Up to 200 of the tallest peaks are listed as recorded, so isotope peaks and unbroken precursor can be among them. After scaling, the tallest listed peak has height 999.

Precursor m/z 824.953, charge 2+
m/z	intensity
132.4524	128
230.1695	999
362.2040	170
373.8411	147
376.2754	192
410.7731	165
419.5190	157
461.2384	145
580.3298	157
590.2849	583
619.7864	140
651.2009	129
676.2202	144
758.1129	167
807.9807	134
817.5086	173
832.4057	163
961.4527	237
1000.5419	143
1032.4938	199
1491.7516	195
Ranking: {"[TMT6plex]-C[Carbamidomethyl]AELEEALQK[TMT6plex]": "high"}
Chemical formula: C65[13C]8H123N15[15N]2O23S
Matched intensity: 61%
Bond coverage: 6 of 9
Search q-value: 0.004
Taxon: Homo sapiens
Neutral mass: 1647.891 Da
Stretches of unproven order: C1-A2, L4-E5, L8-Q9
Fragment ions:
mz,ion
230.1695,cleaved tag
590.2849,b3
961.4527,b6
1032.4938,b7
376.2754,y1
817.5086,y5
362.2040,a1
832.4057,b5
461.2384,b2

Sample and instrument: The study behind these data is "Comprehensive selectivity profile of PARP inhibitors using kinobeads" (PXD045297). Origin (species): Homo sapiens. Lysate mix (HEK293, K-562, placenta, HepG2) incubated with kinobeads and inhibitor dose series (30 uM start, 5-fold dilution); TMT labelled, no offline fractionation, Orbitrap LC-MS/MS. Sample details: material: lysate mix of HEK293, K-562, HepG2 cells and placenta; method: kinobeads pull-down, TMT labelled. The sample was digested using trypsin.